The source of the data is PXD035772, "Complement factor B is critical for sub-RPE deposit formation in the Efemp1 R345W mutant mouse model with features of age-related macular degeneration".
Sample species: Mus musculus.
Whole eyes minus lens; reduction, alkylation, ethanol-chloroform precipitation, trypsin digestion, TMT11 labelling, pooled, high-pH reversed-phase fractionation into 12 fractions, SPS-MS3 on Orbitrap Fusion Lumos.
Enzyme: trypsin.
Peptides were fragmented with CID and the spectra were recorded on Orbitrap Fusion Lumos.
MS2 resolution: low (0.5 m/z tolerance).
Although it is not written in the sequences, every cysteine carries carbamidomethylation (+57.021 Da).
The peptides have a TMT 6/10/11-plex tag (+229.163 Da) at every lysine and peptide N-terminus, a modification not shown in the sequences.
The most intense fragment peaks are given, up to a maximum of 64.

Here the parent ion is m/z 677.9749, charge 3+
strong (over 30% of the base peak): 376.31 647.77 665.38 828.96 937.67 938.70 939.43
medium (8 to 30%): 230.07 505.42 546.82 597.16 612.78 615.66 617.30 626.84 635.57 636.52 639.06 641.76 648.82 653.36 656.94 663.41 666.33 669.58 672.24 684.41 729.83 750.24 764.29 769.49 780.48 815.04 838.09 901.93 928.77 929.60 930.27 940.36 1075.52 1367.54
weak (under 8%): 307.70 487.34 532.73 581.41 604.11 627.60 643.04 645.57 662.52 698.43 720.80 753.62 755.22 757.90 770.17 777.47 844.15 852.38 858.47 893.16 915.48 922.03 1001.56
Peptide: VRETCGCCDCEK
Probability: 0.99
PTMs: only the fixed ones
Elemental formula: C73[13C]8H136N22[15N]2O28S4
Theoretical neutral mass: 2030.9048 Da
Matched intensity: 30%
Bonds covered: 7 of 11
Protein: Collagen alpha-2(VI) chain (Col6a2, Q02788)
Residues: 613-624
Precursor neutral mass: 2030.903 Da
Cleavage: one end was not made by the enzyme
Marked peaks:
- y3, 665.38
- b11++, 828.96
- y1, 376.31
- y4, 780.48
- b9++, 684.41
- y2, 505.42
- b8++, 626.84
- y3 M+1, 666.33
- b10++, 764.29
- b9, 1367.54
- prec-H2O+++, 672.24
- b7++, 546.82
- b5-NH3, 858.47
- y2-H2O, 487.34
- b6-NH3, 915.48
- b4-NH3, 698.43
- b3++, 307.70
- y11++, 852.38